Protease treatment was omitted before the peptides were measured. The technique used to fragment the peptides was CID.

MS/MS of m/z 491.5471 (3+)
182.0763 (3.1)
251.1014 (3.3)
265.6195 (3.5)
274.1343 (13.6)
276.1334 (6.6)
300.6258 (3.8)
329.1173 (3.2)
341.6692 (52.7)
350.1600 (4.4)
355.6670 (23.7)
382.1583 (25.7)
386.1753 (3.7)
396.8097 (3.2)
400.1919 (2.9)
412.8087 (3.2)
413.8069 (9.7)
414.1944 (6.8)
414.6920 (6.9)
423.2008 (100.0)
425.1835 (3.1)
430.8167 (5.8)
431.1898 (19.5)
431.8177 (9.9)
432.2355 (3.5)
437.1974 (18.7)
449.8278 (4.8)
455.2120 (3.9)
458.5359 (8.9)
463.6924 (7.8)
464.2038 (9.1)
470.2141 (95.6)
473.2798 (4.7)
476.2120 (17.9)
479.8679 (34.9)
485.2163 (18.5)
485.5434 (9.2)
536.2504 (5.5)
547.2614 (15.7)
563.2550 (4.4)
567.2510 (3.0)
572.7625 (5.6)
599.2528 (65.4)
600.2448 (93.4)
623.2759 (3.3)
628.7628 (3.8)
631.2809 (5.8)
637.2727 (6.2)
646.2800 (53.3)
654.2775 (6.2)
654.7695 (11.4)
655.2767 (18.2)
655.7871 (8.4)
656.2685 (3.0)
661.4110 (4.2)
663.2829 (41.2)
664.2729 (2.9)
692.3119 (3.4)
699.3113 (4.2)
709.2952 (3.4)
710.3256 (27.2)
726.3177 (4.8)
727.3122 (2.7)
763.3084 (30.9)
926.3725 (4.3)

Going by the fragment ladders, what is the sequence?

The 3+ precursor ion, m/z 491.5471, has neutral mass 1471.619 Da.

For the y series, read from the C-terminus and start from water plus a proton (19.018):
y2 329.1173: +310.0995 = a gap, perhaps M(+15.99) + Y
y3 485.2163: +156.0990 = R
y4 600.2448: +115.0285 = D
y5 763.3084: +163.0636 = Y
y6 926.3725: +163.0641 = Y
End of the y ladder to MH+: 546.25 = a gap, not read here

b fragments, read from the N-terminus, starting with one proton (1.007):
b2 276.1334: +275.1261 = a gap, perhaps F + Q, or K + M(+15.99)
b3 432.2355: +156.1021 = R
b4 547.2614: +115.0259 = D
b5 710.3256: +163.0642 = Y

Reading, N- to C-terminus: <275.1261>RDYYDR<310.0995> (unresolved stretches are given as masses).

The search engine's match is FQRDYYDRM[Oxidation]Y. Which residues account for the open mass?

- FQ: calculated 275.127, observed 275.1261
- M[Oxidation]Y: calculated 310.099, observed 310.0995
Peptide mass: 1471.619 Da (calculated).

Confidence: 99%
What each peak is: 265.6195: b4-NH3++; 274.1343: b4++; 276.1334: b2; 300.6258: y4++; 329.1173: y2; 350.1600: y5-CH4SO++; 355.6670: b5++; 382.1583: y5++; 400.1919: int(QRD); 432.2355: b3; 437.1974: b6++; 463.6924: y6++; 470.2141: parent-CH4SO+++; 485.2163: y3; 485.5434: parent-H2O+++; 536.2504: y4-CH4SO; 547.2614: b4; 563.2550: int(QRDY); 567.2510: y8-CH4SO++; 572.7625: b8++; 599.2528: y8++; 600.2448: y4; 631.2809: y9-CH4SO++; 637.2727: b9-H2O++; 646.2800: b9++; 654.2775: y9-H2O++; 654.7695: y9-NH3++; 655.2767: y9-NH3++ 13C; 663.2829: y9++; 692.3119: b5-H2O; 699.3113: y5-CH4SO; 710.3256: b5; 763.3084: y5; 926.3725: y6